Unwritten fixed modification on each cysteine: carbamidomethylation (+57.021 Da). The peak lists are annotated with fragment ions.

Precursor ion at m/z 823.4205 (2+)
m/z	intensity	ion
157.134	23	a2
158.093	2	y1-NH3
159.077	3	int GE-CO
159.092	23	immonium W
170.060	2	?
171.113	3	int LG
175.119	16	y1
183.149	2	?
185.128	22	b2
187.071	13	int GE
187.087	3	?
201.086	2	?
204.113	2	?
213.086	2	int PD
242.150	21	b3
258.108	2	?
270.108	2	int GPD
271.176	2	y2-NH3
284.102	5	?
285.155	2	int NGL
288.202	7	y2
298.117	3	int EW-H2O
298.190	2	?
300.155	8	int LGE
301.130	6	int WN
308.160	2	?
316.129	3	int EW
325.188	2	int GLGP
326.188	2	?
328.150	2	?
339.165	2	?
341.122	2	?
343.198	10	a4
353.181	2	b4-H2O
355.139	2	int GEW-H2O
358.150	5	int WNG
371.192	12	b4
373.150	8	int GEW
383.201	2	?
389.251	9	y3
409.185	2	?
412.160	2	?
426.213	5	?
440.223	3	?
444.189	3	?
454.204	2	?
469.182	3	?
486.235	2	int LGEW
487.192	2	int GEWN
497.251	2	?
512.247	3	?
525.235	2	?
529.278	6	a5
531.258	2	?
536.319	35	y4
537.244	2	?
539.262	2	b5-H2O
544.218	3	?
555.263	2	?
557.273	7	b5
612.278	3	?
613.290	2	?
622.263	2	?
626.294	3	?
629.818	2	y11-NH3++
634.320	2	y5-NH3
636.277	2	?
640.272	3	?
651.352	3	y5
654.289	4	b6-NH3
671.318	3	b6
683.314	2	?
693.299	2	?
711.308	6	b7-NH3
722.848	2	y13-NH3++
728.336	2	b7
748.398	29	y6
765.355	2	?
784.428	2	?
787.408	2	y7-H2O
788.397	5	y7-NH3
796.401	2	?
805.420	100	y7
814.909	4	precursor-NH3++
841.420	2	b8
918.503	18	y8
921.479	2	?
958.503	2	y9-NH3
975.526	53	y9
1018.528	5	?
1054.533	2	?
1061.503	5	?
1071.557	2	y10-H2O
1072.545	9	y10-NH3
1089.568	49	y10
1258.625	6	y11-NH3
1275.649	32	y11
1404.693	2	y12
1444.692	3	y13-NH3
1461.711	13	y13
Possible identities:
- ALGEWNGLGPDFTIR: confident
Mods: none | Precursor mass error: +0.3 ppm | Explained intensity: 86% | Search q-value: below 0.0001 | Protein match: LysM domain/M23/M37 peptidase (SPO2686, Q5LQ10) | Taxon: Ruegeria pomeroyi | Order taken from the database: A1-L2

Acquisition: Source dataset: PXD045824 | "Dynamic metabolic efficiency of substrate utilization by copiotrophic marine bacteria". The study's record names Alteromonas macleodii and Ruegeria pomeroyi DSS-3. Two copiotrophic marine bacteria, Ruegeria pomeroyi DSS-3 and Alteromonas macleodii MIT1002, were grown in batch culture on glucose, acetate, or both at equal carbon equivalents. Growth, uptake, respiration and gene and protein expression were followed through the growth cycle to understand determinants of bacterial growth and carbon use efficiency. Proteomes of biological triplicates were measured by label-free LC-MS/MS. The sample: strain: DSS-3; material: cells; medium: acetate. Digestion: trypsin. The measurements were made on Orbitrap Fusion.